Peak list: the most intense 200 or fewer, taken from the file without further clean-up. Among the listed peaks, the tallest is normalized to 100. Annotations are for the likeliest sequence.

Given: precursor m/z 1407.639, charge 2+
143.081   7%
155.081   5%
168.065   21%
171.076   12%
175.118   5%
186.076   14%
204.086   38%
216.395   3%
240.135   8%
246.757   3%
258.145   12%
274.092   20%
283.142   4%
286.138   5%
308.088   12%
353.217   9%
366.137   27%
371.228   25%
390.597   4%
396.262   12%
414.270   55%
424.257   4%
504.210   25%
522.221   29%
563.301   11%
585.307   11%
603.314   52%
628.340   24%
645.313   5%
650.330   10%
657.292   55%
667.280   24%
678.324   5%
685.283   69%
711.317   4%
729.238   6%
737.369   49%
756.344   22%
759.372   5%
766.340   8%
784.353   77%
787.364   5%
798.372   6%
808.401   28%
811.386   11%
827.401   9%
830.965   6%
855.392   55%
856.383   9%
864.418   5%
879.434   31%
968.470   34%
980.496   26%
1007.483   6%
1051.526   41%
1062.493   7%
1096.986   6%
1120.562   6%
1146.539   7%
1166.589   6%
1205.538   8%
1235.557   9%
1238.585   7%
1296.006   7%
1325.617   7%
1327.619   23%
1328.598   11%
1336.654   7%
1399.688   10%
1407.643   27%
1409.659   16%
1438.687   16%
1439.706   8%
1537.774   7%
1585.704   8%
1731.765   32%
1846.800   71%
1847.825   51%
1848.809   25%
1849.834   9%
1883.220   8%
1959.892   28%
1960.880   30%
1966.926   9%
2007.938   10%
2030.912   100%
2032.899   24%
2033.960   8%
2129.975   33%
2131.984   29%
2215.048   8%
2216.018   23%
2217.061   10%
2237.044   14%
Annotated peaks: 563.30: y5+, 650.33: y6+ +S, 737.37: y7+ +S, 808.40: y8+ +A, 879.43: y9+ +A, 980.50: y10+ +T, 1051.53: y11+ +A, 1327.62: y13+ +EM[Oxidation], 1731.77: y16+ +FEQ, 1846.80: y17+ +D, 1959.89: y18+ +L, 2030.91: y19+ +A, 2129.98: y20+ +V, 258.15: b2+ +EK, 371.23: b3+ +L, 522.22: b4+ +C[Trioxidation], 685.28: b5+ +Y, 784.35: b6+ +V, 855.39: b7+ +A, 968.47: b8+ +L, 1966.93: y19-CH4SO+, 240.14: b2-H2O+, 353.22: b3-H2O+, 504.21: b4-H2O+, 667.28: b5-H2O+, 766.34: b6-H2O+, 657.29: a5+, 1407.64: parent++, 143.08: internal AA, 1960.88: y18+ M+1
Assignment: EKLC[Trioxidation]YVALDFEQEM[Oxidation]ATAASSSSLEK
Confidence in the match: 0.90
Chemical formula: C118H188N28O47S2; Theoretical neutral mass: 2813.2623 Da; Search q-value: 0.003; Observed mass: 2813.263 Da; Order taken from the database: E1-K2, F10-Q12, E13-M14, S21-K25

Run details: The sample was obtained from Homo sapiens. Observational proteomic study comparing podocyte proteins in laser-microdissected glomeruli from kidney biopsies of adults with minimal change disease and primary focal segmental glomerulosclerosis against membranous nephropathy (proteinuric control) and time-zero kidney transplant biopsies (nonproteinuric control). Each case was processed and analysed separately by label-free LC-MS/MS. Sample details: material: kidney glomeruli (laser-microdissected, FFPE biopsy); clinical group: primary focal segmental glomerulosclerosis. Digestion enzyme: trypsin. Which instrument? Q Exactive.